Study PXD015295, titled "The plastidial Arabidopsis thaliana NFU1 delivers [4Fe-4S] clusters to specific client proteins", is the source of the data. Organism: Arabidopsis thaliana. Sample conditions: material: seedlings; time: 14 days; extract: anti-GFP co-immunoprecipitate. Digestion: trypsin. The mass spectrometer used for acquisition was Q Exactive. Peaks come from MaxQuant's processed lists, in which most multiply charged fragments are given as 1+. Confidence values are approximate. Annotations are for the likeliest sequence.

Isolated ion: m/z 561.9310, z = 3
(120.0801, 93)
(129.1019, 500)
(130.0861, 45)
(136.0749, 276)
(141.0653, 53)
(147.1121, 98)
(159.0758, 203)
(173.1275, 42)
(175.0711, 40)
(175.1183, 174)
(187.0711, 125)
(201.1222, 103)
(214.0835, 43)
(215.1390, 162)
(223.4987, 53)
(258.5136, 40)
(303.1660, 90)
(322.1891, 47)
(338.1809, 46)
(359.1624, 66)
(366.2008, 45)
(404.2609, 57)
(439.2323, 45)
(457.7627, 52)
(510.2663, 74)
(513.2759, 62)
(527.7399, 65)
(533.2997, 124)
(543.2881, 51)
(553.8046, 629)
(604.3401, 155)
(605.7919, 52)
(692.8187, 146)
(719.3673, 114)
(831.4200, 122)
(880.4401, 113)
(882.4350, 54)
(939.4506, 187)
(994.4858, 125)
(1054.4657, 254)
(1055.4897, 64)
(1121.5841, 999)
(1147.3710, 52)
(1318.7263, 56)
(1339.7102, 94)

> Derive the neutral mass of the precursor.
It comes to 1682.771 Da, via (m/z − 1.00728) × 3.

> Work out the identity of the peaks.
129.1019 y1-H2O, 130.0861 y1-NH3, 136.0749 imm(Y), 147.1121 y1, 159.0758 a2, 187.0711 b2, 404.2609 y3, 527.7399 y9++, 533.2997 y4, 604.3401 y5, 605.7919 y11++, 692.8187 y13++, 719.3673 y6, 882.4350 y7, 939.4506 y8, 1054.4657 y9

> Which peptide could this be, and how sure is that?
- DAISSGVDGYDAETRK [secure]

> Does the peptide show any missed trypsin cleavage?
Missed after R15; count 1.